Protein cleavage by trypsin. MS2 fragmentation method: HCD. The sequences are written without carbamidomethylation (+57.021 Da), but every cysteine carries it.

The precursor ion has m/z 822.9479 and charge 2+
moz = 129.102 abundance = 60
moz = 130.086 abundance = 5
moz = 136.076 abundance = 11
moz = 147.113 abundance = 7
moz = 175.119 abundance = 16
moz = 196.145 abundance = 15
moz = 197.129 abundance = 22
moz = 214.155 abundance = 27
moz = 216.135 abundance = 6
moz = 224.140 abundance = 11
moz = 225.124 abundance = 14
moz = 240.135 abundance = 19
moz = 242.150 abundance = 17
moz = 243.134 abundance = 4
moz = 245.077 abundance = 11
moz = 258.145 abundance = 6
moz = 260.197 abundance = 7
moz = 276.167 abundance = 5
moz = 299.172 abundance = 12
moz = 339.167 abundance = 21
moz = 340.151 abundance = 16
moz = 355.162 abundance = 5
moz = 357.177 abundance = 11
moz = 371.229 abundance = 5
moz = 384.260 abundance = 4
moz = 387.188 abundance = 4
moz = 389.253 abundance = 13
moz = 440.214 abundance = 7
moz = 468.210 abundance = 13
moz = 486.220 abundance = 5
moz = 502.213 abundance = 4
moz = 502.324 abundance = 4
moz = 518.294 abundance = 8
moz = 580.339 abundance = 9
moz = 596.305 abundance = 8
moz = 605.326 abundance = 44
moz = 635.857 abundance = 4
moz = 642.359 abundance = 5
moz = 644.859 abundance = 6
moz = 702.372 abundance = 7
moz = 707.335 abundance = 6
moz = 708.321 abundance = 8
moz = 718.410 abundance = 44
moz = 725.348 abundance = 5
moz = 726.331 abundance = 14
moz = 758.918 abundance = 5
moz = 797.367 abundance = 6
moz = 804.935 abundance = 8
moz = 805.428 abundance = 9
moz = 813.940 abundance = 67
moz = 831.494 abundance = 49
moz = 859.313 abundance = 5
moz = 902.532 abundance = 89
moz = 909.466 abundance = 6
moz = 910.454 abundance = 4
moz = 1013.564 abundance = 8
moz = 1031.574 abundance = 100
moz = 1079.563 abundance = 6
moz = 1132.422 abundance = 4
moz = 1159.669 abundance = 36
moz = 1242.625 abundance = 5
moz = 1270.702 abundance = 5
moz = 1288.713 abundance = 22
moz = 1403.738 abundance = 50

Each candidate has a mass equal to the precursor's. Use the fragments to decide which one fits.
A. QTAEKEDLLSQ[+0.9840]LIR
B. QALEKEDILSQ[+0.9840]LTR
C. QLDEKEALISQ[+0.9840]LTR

Answer: C, QLDEKEALISQ[+0.9840]LTR. Counting the matched b and y ions gives 2 for A, 8 for B and 19 for C.

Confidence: 99%
Annotation: y1+ = 175.119; a2+ = 214.155; b2-H2O+ = 224.140; b2-NH3+ = 225.124; EK-H2O internal = 240.135; b2+ = 242.150; Q[+0.9840]L internal = 243.134; DE internal = 245.077; EK internal = 258.145; y2+ = 276.167; b3-H2O+ = 339.167; b3-NH3+ = 340.151; b3+ = 357.177; EKE internal = 387.188; y3+ = 389.253; b4-H2O+ = 468.210; b4+ = 486.220; DEKE internal = 502.213; y4+ = 518.294; y10++ = 580.339; b5-H2O+ = 596.305; y5+ = 605.326; y11-H2O++ = 635.857; y11++ = 644.859; y12++ = 702.372; y6+ = 718.410; b6-H2O+ = 725.348; b6-NH3+ = 726.331; y13++ = 758.918; b7-NH3+ = 797.367; prec-H2O++ = 813.940; y7+ = 831.494; y8+ = 902.532; b8-H2O+ = 909.466; b8-NH3+ = 910.454; y9-H2O+ = 1013.564; y9+ = 1031.574; y10+ = 1159.669; y11-H2O+ = 1270.702; y11+ = 1288.713; y12+ = 1403.738